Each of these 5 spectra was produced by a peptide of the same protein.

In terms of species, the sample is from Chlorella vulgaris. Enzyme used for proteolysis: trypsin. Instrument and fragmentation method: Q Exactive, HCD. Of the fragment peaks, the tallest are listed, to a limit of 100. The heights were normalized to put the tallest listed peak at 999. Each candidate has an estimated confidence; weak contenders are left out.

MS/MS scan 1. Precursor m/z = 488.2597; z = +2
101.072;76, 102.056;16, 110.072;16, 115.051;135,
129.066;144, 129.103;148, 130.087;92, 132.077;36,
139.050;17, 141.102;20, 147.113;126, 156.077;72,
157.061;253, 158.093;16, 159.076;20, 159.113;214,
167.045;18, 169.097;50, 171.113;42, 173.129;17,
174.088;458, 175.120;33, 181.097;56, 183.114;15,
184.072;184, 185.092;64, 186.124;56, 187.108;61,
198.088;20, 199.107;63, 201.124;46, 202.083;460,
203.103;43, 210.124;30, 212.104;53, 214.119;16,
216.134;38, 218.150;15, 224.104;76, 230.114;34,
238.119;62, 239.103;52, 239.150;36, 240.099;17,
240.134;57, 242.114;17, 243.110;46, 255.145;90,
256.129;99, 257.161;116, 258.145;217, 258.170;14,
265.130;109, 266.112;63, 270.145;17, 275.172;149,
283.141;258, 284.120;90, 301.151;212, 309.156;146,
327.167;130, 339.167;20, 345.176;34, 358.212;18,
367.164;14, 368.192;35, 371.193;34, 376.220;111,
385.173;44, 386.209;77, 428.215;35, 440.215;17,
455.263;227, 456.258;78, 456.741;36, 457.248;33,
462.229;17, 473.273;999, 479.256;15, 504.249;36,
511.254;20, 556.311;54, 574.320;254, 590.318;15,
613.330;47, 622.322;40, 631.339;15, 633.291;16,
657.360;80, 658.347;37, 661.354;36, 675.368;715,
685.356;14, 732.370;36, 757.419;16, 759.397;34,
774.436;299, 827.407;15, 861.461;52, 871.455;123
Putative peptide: NSVTTPTQK
Confidence in the match: 99%
Assigned peaks: 101.072 = immonium Q; 129.103 = y1-H2O; 130.087 = y1-NH3; 147.113 = y1; 159.113 = internal SV-CO; 169.097 = internal SV-H2O; 171.113 = internal TP-CO; 173.129 = internal VT-CO; 174.088 = a2; 181.097 = internal TP-H2O; 183.114 = internal VT-H2O; 184.072 = b2-H2O; 185.092 = internal TT-H2O; 187.108 = internal SV; 199.107 = internal TP; 201.124 = internal VT; 202.083 = b2; 203.103 = internal TT; 212.104 = internal TQ-H2O; 230.114 = internal TQ; 257.161 = y2-H2O; 258.145 = y2-NH3; 275.172 = y2; 283.141 = b3-H2O; 301.151 = b3; 309.156 = internal PTQ-H2O; 327.167 = internal PTQ; 358.212 = y3-H2O; 376.220 = y3; 385.173 = b4-NH3; 428.215 = internal TPTQ; 455.263 = y4-H2O; 473.273 = y4; 479.256 = precursor-H2O(2+); 556.311 = y5-H2O; 574.320 = y5; 657.360 = y6-H2O; 658.347 = y6-NH3; 675.368 = y6; 774.436 = y7; 861.461 = y8

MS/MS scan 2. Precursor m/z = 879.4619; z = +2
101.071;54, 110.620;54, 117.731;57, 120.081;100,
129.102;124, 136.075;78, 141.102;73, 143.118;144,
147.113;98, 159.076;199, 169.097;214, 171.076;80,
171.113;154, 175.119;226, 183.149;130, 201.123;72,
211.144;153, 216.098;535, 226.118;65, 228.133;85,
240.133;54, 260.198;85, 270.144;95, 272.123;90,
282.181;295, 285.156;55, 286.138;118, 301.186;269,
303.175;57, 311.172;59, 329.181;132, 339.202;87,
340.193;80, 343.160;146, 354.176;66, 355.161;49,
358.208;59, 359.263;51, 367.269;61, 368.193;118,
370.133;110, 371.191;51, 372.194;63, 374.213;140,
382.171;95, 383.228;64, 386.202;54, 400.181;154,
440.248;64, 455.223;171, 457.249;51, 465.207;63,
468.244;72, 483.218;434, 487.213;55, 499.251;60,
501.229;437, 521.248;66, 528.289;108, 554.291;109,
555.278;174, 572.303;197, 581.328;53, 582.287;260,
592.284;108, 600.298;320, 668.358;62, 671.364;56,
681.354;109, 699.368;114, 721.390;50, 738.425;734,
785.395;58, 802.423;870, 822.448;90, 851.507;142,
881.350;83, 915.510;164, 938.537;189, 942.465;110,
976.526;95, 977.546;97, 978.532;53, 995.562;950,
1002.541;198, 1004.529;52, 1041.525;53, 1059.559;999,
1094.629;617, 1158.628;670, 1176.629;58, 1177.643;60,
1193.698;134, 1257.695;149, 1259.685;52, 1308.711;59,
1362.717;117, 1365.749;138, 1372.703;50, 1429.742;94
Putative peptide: TGGLGDVVGSLPIAM[Oxidation]AQR
Confidence in the match: 99%
Assigned peaks: 101.071 = immonium Q; 143.118 = internal GL-CO; 159.076 = b2; 171.113 = internal GL; 175.119 = y1; 201.123 = internal SL; 216.098 = b3; 228.133 = internal GGL; 272.123 = internal GDV; 285.156 = internal GGLG; 286.138 = internal LGD; 301.186 = a4; 303.175 = y2; 311.172 = b4-H2O; 329.181 = b4; 343.160 = internal GLGD; 358.208 = a5; 368.193 = b5-H2O; 371.191 = internal GDVV; 374.213 = y3; 386.202 = b5; 457.249 = y4-CH4SO; 483.218 = b6-H2O; 501.229 = b6; 521.248 = y4; 528.289 = y5-CH4SO; 572.303 = a7; 582.287 = b7-H2O; 592.284 = y5; 600.298 = b7; 681.354 = b8-H2O; 699.368 = b8; 738.425 = y7-CH4SO; 785.395 = y7-NH3; 802.423 = y7; 851.507 = y8-CH4SO; 915.510 = y8; 938.537 = y9-CH4SO; 995.562 = y10-CH4SO; 1002.541 = y9; 1059.559 = y10; 1094.629 = y11-CH4SO; 1158.628 = y11; 1193.698 = y12-CH4SO; 1257.695 = y12; 1365.749 = y14-CH4SO; 1429.742 = y14
Likely co-fragmented peptide: IPALGESISDGTVSAVLK, 2+, precursor 878.99. Ions: 147.113 = y1; 211.144 = b2; 260.198 = y2; 282.181 = b3; 359.263 = y3; 581.328 = b6; 668.358 = b7; 976.526 = y10; 1362.717 = y14

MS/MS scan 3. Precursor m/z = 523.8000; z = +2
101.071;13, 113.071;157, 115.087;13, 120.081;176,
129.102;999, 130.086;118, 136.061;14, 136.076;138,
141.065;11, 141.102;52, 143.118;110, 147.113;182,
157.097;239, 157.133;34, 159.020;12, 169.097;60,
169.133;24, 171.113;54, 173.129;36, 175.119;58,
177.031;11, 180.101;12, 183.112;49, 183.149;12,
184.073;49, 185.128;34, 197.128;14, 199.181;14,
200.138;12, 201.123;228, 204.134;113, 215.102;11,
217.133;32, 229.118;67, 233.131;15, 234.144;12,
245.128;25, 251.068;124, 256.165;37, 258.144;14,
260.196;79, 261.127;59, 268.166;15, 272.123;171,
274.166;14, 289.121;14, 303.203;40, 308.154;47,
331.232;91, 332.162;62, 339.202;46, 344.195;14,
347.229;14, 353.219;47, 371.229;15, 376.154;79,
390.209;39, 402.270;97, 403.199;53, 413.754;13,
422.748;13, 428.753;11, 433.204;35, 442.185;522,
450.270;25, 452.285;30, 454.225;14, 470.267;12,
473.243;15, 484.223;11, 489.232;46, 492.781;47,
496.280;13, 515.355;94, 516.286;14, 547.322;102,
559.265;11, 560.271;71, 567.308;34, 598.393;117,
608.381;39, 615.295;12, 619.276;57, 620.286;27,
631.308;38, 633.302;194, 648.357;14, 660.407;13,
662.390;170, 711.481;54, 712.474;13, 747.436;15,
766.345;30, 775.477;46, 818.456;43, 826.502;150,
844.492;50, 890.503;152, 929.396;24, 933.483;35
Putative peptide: GVDIM[Oxidation]LAALK
Confidence in the match: 99%
Assigned peaks: 129.102 = a2; 130.086 = y1-NH3; 147.113 = y1; 157.097 = b2; 256.165 = internal LAA; 260.196 = y2; 272.123 = b3; 331.232 = y3; 332.162 = internal M[Oxidation]LA; 376.154 = internal DIM[Oxidation]; 402.270 = y4; 403.199 = internal M[Oxidation]LAA; 515.355 = y5; 598.393 = y6-CH4SO; 662.390 = y6; 775.477 = y7; 826.502 = y8-CH4SO; 890.503 = y8

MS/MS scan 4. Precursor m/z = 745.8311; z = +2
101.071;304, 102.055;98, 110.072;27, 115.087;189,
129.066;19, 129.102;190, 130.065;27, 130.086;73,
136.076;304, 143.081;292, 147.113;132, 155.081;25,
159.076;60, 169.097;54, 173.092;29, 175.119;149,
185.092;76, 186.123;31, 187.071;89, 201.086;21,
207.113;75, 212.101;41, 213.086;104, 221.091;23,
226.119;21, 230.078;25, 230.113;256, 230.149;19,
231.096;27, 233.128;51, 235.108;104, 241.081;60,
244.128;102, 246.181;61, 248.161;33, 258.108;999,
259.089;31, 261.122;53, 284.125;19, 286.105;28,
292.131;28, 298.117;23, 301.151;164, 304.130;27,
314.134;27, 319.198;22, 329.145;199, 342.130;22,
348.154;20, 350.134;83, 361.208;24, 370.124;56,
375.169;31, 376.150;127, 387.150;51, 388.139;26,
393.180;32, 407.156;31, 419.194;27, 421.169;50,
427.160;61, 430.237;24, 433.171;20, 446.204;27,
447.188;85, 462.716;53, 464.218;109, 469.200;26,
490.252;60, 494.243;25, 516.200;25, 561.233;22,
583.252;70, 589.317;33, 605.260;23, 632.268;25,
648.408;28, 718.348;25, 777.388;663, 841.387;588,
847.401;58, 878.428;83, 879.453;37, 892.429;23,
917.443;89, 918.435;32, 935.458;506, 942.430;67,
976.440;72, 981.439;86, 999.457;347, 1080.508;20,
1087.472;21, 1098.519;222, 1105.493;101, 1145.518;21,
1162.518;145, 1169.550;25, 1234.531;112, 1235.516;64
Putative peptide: AADAYGTPSYTAM[Oxidation]R
Confidence in the match: 99%
Assigned peaks: 115.087 = a2; 136.076 = immonium Y; 143.081 = b2; 175.119 = y1; 230.113 = a3; 258.108 = b3; 292.131 = internal AYG; 301.151 = a4; 329.145 = b4; 348.154 = internal PSY; 350.134 = internal DAY; 393.180 = internal AYGT; 407.156 = internal DAYG; 419.194 = internal YGTP; 421.169 = internal ADAY; 430.237 = y4-CH4SO; 462.716 = y8-H2O(2+); 494.243 = y4; 632.268 = b7-H2O; 777.388 = y7-CH4SO; 841.387 = y7; 935.458 = y9-CH4SO; 942.430 = y8; 981.439 = y9-H2O; 999.457 = y9; 1098.519 = y10-CH4SO; 1162.518 = y10; 1169.550 = y11-CH4SO

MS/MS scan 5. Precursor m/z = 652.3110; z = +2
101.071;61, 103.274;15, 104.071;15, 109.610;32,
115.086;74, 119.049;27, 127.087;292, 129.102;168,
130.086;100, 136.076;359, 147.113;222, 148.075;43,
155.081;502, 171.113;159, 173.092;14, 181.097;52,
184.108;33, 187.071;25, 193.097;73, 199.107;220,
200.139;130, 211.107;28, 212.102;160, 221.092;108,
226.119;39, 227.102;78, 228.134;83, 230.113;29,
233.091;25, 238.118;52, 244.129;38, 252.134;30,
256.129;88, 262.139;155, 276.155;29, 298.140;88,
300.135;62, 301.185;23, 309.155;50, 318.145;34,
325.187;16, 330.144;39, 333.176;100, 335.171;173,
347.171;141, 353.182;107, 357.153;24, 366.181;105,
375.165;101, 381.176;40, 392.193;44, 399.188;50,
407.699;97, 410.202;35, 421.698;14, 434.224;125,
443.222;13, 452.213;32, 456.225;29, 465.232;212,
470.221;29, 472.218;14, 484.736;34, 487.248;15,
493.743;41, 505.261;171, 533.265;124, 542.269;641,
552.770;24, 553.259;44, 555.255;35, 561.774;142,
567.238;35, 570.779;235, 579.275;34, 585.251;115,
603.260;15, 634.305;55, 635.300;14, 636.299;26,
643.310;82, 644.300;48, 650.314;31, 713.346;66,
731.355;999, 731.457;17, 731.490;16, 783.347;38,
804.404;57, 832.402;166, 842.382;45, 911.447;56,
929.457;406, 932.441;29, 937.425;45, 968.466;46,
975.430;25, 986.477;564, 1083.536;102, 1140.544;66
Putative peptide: YGPGPTPEATADK
Confidence in the match: 99%
Assigned peaks: 127.087 = internal GP-CO; 129.102 = y1-H2O; 130.086 = y1-NH3; 136.076 = immonium Y; 147.113 = y1; 155.081 = internal GP; 171.113 = internal PT-CO; 173.092 = internal AT; 181.097 = internal PT-H2O; 187.071 = internal AD; 193.097 = a2; 199.107 = internal PT; 212.102 = internal GPG; 221.092 = b2; 227.102 = internal PE; 238.118 = internal GPT-H2O; 244.129 = y2-H2O; 252.134 = internal PGP; 256.129 = internal GPT; 262.139 = y2; 298.140 = internal PEA; 300.135 = b3-H2O; 309.155 = internal GPGP; 318.145 = b3; 333.176 = y3; 347.171 = a4; 353.182 = internal PGPT; 357.153 = b4-H2O; 366.181 = y7(2+); 375.165 = b4; 399.188 = internal TPEA; 407.699 = y8-H2O(2+); 434.224 = y4; 456.225 = y9-H2O(2+); 465.232 = y9(2+); 470.221 = internal PEATA; 472.218 = b5; 484.736 = y10-H2O(2+); 487.248 = y5-H2O; 493.743 = y10(2+); 505.261 = y5; 533.265 = y11-H2O(2+); 542.269 = y11(2+); 555.255 = b6-H2O; 561.774 = y12-H2O(2+); 570.779 = y12(2+); 579.275 = internal PGPTPE; 585.251 = internal PEATAD; 634.305 = y6; 643.310 = precursor-H2O(2+); 713.346 = y7-H2O; 731.355 = y7; 832.402 = y8; 911.447 = y9-H2O; 929.457 = y9; 968.466 = y10-H2O; 986.477 = y10; 1083.536 = y11; 1140.544 = y12

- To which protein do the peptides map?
  Starch synthase, chloroplastic/amyloplastic (D9Q98_001920, A0A9D4TWM7).

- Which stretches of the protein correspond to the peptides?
  TGGLGDVVGSLPIAMAQR (87-104), GVDIMLAALK (408-417), AADAYGTPSYTAMR (540-553), YGPGPTPEATADK (579-591), NSVTTPTQK (592-600).

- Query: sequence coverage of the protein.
  A total of 64 of 601 residues (11%).